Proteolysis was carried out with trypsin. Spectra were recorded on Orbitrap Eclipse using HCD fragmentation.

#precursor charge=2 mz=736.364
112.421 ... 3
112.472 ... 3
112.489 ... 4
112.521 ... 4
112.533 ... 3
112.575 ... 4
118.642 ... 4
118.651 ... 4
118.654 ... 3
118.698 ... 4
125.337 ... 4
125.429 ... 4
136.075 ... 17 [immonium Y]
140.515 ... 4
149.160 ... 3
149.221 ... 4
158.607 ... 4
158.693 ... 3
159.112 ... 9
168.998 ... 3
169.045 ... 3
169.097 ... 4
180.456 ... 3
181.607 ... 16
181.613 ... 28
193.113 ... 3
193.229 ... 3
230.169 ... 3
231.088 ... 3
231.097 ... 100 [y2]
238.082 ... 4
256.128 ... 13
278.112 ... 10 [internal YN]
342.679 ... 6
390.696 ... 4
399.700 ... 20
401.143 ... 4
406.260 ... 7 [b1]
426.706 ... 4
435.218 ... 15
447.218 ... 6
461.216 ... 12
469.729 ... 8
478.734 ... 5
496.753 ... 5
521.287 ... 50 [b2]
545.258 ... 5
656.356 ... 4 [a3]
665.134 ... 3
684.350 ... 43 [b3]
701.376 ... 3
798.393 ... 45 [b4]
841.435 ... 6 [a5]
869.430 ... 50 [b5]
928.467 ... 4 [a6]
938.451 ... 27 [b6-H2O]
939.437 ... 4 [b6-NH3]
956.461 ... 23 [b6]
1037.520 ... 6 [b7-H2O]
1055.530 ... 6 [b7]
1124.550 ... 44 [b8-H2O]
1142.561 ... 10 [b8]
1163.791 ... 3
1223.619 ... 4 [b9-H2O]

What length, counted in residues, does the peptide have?
The peptide is 11 residues long.

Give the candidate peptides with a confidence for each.
[+304.2071]-TDYNASVSVPD (prob. 99%)